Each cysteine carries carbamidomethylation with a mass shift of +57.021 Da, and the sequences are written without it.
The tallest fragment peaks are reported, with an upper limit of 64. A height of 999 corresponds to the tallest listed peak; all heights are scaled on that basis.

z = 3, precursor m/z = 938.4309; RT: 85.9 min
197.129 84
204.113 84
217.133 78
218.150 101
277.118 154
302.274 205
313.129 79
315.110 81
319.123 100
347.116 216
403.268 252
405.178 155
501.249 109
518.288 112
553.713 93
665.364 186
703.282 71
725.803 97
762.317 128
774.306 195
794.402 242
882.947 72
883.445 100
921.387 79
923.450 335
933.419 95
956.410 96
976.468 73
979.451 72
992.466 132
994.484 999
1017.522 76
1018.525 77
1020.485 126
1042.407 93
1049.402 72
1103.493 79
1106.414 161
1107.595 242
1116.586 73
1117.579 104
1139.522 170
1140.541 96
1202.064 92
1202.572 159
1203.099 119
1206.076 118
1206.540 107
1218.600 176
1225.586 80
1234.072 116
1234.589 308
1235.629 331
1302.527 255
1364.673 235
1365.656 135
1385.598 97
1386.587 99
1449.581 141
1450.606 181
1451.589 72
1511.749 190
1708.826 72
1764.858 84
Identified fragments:
218.150: y2 +AK
403.268: y4 +GK
518.288: y5 +D
665.364: y6 +F
794.402: y7 +E
923.450: y8 +E
994.484: y9 +A
1235.629: y11 +QI
1364.673: y12 +E
1511.749: y13 +F
1764.858: y16 +GPV
882.947: y16 2+
1020.485: y18 2+ +M[+15.9949]Q
1234.072: y22 2+
347.116: b2 +WC
774.306: b6
1049.402: b8 +M[+15.9949]Q
1106.414: b9 +G
1302.527: b11 +PV
976.468: y9-H2O
1218.600: y11-NH3
1225.586: y22-NH3 2+
319.123: a2
197.129: internal PV
277.118: internal FE
315.110: internal CGP
405.178: internal FEQ
883.445: y16 2+ iso1
Proposed peptides:
1) WCGPCIM[+15.9949]QGPVFEQIAEEFDGKAK [99%]
Molecular formula: C124H185N31O38S3
Theoretical neutral mass: 2812.2659 Da
Mass error: +1.8 ppm
Intensity explained: 56%
Backbone bonds with an ion: 14 of 23
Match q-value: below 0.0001
Observed mass: 2812.271 Da

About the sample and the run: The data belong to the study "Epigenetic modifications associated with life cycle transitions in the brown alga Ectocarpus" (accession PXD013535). Sample from Ectocarpus siliculosus. Recorded for this sample: strain: Ec32; material: histones from isolated nuclei; extract: acid-extracted histones, SDS-PAGE gel band, protease digest. enzyme=trypsin. Instrument and fragmentation method: Q Exactive HF-X, HCD.